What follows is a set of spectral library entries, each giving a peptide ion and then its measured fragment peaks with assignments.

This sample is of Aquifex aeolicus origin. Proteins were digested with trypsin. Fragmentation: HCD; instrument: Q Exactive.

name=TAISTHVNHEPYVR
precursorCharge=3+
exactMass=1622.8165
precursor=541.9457
m/z;intensité;attribution
157.133;5;
169.061;5;
173.092;26;b2
175.119;10;y1
184.107;6;
186.087;19;
201.123;5;internal IS
212.103;29;
272.173;5;
281.124;20;
285.156;7;
326.145;12;internal STH
380.193;14;
425.215;4;internal STHV
485.739;8;
487.288;12;
533.284;8;
534.304;44;y4
575.789;19;y9++
626.314;10;y10++
652.324;4;
660.827;5;y11-H2O++
661.324;8;
663.344;10;y5
669.830;41;y11++
686.386;12;
717.371;4;y12-H2O++
717.867;5;y12-H2O++ iso1
718.360;4;
726.372;37;y12++
759.377;100;
761.888;9;y13++
799.466;14;
800.393;8;
801.409;4;
873.418;9;
898.542;8;
914.445;23;y7
918.435;5;
1013.514;10;y8
//
Chance of being right: 99%